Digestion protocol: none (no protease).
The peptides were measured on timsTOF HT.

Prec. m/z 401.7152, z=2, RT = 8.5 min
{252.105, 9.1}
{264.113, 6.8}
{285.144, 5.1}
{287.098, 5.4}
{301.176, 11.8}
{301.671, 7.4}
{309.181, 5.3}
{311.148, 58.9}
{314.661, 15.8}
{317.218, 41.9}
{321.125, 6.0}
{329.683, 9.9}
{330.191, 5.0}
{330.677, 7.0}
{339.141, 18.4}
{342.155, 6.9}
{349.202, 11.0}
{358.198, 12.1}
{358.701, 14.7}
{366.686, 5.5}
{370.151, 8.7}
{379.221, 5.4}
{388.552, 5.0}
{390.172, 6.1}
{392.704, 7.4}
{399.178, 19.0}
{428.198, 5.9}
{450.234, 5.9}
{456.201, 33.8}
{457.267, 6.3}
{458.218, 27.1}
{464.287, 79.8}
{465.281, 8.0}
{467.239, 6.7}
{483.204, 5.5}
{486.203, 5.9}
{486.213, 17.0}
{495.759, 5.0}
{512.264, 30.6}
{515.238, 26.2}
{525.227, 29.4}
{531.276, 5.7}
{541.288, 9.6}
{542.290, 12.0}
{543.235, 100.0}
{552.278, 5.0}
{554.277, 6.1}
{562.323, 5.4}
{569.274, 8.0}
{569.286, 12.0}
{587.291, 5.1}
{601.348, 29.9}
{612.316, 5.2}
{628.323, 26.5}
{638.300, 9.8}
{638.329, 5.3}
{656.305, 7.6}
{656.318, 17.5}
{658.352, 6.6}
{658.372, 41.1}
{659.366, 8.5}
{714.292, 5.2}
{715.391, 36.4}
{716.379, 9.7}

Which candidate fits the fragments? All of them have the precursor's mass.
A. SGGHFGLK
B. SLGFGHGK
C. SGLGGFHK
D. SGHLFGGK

A, namely SGGHFGLK.

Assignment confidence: 99%
Annotated peaks: [(317.218, "y3+"), (464.287, "y4+"), (601.348, "y5+"), (301.176, "y5++"), (658.372, "y6+"), (329.683, "y6++"), (715.391, "y7+"), (358.198, "y7++"), (339.141, "b4+"), (486.213, "b5+"), (543.235, "b6+"), (656.318, "b7+"), (321.125, "b4-H2O+"), (525.227, "b6-H2O+"), (638.300, "b7-H2O+"), (311.148, "a4+"), (458.218, "a5+"), (515.238, "a6+"), (628.323, "a7+"), (392.704, "precursor-H2O++"), (342.155, "GHF internal"), (399.178, "GGHF internal")]